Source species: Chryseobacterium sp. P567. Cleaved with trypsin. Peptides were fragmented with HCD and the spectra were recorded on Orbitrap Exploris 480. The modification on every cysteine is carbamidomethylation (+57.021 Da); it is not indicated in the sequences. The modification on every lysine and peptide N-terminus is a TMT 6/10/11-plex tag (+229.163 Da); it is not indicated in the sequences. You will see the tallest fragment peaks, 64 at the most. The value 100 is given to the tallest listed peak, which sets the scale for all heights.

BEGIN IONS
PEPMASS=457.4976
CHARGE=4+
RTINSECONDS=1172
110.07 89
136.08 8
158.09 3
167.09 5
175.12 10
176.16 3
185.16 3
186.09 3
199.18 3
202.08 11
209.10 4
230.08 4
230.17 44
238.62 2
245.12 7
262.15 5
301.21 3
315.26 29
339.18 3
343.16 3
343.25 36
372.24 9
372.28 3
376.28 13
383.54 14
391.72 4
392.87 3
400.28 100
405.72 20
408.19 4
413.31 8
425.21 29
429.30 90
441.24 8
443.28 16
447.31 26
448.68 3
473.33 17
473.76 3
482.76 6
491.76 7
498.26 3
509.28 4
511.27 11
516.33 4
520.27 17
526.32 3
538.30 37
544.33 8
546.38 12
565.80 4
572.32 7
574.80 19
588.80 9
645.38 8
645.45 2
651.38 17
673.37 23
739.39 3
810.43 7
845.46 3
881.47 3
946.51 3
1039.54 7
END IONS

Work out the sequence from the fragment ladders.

Precursor m/z 457.4976 at 4+ works out to 1825.961 Da neutral mass.

y ladder as read from the C-terminus, with water plus a proton (19.018) as the base:
y1 175.12: +156.10 = R
y2 262.15: +87.03 = S
y3 425.21: +163.06 = Y
y4 538.30: +113.09 = L/I
y5 651.38: +113.08 = L/I
y7 845.46: +194.08 = a gap, perhaps G + H
y8 946.51: +101.05 = T
MH+ - last y ion: 880.46 = an unassigned stretch

b series, read from the N-terminus, beginning at a proton (1.007):
b1 343.25: +342.24 = L/I with the terminal +229.16
b2 400.28: +57.03 = G
b4 544.33: +144.05 = a gap, perhaps G + S
b5 673.37: +129.04 = E
b6 810.43: +137.06 = H
b7 881.47: +71.04 = A
b9 1039.54: +158.07 = a gap, perhaps A + S, or G + T

From b 1039.54, y 845.46 and the neutral mass: 57.02 = G
From b 1039.54, y 651.38 and the neutral mass: 137.06 = H

That gives LG(144.05 Da)EHATGHLLYSR; these steps do not settle the rest. Mass does not tell L from I, so L stands for either.

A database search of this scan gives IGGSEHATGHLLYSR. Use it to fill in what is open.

144.05 = GS (calculated 144.053)
Calculated mass 1825.964 Da; observed 1825.961 Da.

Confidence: confident
Fragment assignments:
175.12	y1
262.15	y2
425.21	y3
538.30	y4
651.38	y5
845.46	y7
946.51	y8
473.76	y8^2
509.28	y9^2
343.25	b1
400.28	b2
544.33	b4
673.37	b5
810.43	b6
405.72	b6^2
881.47	b7
441.24	b7^2
491.76	b8^2
1039.54	b9
520.27	b9^2
588.80	b10^2
392.87	b10^3
158.09	y1-17
245.12	y2-17
408.19	y3-17
526.32	b4-18
482.76	b8-18^2
511.27	b9-18^2
315.26	a1
372.28	a2
429.30	a3
516.33	a4
645.38	a5
209.10	internal HA
110.07	imm(H)
136.08	imm(Y)
230.17	tag ion